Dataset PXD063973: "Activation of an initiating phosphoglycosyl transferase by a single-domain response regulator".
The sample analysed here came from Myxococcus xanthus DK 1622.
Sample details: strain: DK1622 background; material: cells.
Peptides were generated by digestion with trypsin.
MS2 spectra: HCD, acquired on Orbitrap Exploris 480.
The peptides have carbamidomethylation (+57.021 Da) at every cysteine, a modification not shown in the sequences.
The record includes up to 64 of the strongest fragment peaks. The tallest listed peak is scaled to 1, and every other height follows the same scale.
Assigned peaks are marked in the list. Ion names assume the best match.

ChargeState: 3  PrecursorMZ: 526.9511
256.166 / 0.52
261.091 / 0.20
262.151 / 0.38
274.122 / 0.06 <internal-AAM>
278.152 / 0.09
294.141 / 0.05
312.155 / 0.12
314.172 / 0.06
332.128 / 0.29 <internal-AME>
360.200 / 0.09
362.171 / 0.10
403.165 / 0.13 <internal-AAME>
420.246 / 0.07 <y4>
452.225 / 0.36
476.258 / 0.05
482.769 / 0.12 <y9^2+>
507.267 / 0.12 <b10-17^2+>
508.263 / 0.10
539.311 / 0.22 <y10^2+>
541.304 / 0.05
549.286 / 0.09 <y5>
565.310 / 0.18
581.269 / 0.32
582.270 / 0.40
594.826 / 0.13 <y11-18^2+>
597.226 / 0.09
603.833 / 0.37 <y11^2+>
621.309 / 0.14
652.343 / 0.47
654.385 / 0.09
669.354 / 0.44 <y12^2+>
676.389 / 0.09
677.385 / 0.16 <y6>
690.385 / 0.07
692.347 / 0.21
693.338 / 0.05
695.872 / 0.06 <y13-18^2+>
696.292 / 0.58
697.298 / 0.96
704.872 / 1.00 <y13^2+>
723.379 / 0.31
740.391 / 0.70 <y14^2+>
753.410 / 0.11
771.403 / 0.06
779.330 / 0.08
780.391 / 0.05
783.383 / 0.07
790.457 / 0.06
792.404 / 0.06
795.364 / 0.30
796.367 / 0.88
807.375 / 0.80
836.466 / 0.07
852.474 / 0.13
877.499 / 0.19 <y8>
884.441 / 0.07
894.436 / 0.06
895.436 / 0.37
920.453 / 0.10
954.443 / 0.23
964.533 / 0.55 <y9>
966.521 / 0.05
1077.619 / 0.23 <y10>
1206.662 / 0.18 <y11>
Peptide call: VAAMEISSLKETATK, almost certain
Molecular formula: C67H119N17O24S | Calculated monoisotopic mass: 1577.8335 Da | Matched intensity: 35% | Protein match: Kinetoplast-associated protein (MXAN_2297, Q1DA05) | Protein's organism: Myxococcus xanthus | Observed mass: 1577.831 Da
Further peaks fit a co-eluting peptide: GVVVDGFDSR [z=2] - b3 256.166, y2 262.151, y5 581.269, y6 696.292, y7 795.364, y8 894.436